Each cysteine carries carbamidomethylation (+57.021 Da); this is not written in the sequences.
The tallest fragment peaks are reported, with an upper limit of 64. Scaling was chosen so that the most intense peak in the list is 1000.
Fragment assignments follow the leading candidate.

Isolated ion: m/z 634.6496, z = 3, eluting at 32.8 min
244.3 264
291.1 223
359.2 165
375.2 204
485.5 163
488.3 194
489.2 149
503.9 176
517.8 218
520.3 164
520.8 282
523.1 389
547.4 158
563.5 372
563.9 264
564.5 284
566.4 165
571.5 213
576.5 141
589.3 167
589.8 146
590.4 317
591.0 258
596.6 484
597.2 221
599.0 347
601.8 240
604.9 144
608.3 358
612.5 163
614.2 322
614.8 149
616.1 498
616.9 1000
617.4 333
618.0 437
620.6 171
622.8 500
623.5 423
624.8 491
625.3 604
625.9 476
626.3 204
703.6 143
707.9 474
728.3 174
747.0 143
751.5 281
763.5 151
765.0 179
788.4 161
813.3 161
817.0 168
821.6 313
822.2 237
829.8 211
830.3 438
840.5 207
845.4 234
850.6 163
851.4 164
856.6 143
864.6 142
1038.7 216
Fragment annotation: 244.3 is y2, 375.2 is y3, 488.3 is y4, 596.6 is y16+++, 614.2 is y11++, 625.3 is y5, 707.9 is b13++, 728.3 is y13++, 830.3 is b15++, 840.5 is y7, 850.6 is y15++, 1038.7 is y9
Rank 1: DSDETKSTVVNTHLMPK
Estimated probability: 0.99
Not ruled out: nothing close
Mods: none | Chemical formula: C79H132N22O30S | Calculated mass: 1900.9200 Da | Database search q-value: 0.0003 | Neutral mass: 1900.927 Da | Residues the ladder does not order: D3-E4, T5-K6, S7-T8, N11-T12, P16-K17

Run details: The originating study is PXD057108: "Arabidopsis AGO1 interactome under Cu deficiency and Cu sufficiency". Sample: Arabidopsis thaliana. Conditions of this sample: strain: Col-0; material: seedlings; time: 12 days growth; extract: Strep-Tactin affinity purification of TST-AGO1 complexes. For digestion, trypsin was used. The measurements used Orbitrap Fusion as the mass spectrometer and CID for fragmentation. MS2 resolution: low (0.5 m/z tolerance).